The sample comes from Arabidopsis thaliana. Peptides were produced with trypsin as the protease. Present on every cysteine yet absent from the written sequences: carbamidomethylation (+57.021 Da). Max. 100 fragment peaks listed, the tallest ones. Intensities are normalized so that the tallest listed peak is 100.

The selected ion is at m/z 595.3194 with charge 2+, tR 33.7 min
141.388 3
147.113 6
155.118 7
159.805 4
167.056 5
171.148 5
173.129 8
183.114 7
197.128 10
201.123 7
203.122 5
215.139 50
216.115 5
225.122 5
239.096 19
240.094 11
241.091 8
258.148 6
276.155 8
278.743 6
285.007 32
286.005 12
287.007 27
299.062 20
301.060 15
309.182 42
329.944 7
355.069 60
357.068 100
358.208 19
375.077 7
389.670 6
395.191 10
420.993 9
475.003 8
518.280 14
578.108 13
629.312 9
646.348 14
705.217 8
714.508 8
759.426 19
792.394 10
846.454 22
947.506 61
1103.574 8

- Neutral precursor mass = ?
  The m/z less the proton mass (1.00728), all multiplied by 2, is 1188.624 Da.

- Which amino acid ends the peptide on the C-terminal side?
  Lysine, written K.

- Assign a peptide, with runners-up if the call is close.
  EITSLQLEEK
Certainty: near certain

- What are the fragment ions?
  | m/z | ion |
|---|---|
| 147.113 | y1 |
| 215.139 | a2 |
| 225.122 | b2-H2O |
| 258.148 | y2-H2O |
| 276.155 | y2 |
| 518.280 | y4 |
| 629.312 | y5-NH3 |
| 646.348 | y5 |
| 759.426 | y6 |
| 846.454 | y7 |
| 947.506 | y8 |

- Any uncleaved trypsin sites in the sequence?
  None were missed.

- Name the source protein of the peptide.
  Vacuolar protein sorting-associated protein 2 homolog 2 (VPS2.2, Q0WTY4), residues 31 to 40 (not unique: other genes encoding it, 3).

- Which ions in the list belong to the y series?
  y1, y2, y4, y5, y6, y7 and y8.